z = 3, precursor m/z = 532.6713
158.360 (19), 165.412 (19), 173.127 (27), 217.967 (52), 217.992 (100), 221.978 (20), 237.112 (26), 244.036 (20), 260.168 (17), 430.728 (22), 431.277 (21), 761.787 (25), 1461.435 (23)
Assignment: HILVGNKVIYKALK, probability 0.60
Neutral mass: 1594.992 Da
Peak identities:
b8^2+: 431.277

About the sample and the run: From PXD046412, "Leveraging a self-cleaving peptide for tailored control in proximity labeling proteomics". Sample from Homo sapiens. Sample conditions: material: cells; extract: streptavidin pull-down of biotinylated proteins. The protein sample was treated with trypsin for digestion. Spectra from Q Exactive HF. Where isotope peaks gave a fragment's charge, it was converted to its singly charged m/z.